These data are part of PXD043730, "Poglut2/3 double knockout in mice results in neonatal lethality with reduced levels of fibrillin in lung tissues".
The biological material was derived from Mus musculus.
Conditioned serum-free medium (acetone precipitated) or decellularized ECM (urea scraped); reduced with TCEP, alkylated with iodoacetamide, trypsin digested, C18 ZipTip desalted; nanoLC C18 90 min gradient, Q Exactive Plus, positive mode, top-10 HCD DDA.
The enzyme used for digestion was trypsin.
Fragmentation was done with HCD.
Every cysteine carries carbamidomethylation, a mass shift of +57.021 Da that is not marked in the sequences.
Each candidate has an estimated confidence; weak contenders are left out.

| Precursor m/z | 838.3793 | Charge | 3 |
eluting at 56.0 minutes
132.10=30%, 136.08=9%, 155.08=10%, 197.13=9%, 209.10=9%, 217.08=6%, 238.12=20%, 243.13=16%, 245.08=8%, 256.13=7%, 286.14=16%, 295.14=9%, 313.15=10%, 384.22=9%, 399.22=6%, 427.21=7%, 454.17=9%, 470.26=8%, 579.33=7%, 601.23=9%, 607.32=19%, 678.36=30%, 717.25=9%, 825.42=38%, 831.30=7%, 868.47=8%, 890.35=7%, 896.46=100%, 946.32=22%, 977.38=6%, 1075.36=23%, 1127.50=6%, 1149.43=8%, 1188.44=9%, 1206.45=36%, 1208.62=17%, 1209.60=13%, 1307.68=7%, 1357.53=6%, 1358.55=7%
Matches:
1. DGLLAHAFAPGTGVGGDSHFDDDEL, 0.99
Mass error: +0.7 ppm | Matched intensity: 72% | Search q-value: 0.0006 | From protein: 72 kDa type IV collagenase (Mmp2, P33434)
Identified fragments:
132.10	y1
155.08	int. PG
209.10	int. AH
217.08	int. DE-CO
238.12	int. PGT-H2O
243.13	y2-H2O
245.08	int. DE
256.13	int. PGT
286.14	b3
313.15	int. PGTG
399.22	b4
427.21	int. AHAF
470.26	b5
579.33	a6
607.32	b6
678.36	b7
825.42	b8
868.47	a9
890.35	y7
896.46	b9
977.38	y8
1149.43	y10
1188.44	y11-H2O
1206.45	y11
1307.68	b14